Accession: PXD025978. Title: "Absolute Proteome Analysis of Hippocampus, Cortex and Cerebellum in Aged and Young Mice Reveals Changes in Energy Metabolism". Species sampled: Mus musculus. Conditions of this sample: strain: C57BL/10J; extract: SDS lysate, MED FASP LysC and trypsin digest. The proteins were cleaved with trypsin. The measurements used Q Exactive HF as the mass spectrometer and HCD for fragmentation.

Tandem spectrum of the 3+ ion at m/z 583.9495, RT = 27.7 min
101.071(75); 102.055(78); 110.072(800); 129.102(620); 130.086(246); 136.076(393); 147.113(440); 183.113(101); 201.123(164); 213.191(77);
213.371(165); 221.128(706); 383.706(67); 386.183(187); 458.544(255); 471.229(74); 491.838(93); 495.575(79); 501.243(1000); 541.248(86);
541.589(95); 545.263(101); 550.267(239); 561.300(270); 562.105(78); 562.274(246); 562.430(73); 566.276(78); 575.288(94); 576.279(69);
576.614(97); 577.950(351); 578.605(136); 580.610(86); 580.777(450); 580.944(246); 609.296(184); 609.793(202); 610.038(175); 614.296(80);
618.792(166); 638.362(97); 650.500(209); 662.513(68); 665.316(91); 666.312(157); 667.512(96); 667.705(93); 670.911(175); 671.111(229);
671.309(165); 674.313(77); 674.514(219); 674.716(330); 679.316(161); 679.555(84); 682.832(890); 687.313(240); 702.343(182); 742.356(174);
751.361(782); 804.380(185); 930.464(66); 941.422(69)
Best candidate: TFHFQARDADEREK, probability 0.90
Error: +2.1 ppm; Organism: Mus musculus; Observed mass: 1748.827 Da; Order not shown by the fragments: A6-D10, E11-E13
Peak identities: 501.243 [y12^3]; 682.832 [y11^2]; 110.072 [immonium H]; 751.361 [y12^2]; 221.128 [a2]; 129.102 [y1-18]; 147.113 [y1]; 577.950 [precursor-18^3]; 561.300 [y4]; 130.086 [y1-17]; 550.267 [y13^3]; 609.793 [y10^2 isotope]; 386.183 [b3]; 609.296 [y10^2]; 742.356 [y12-18^2]; 545.263 [y9^2]; 102.055 [immonium E]; 674.313 [y11-17^2]; 101.071 [immonium Q]; 471.229 [internal QARD]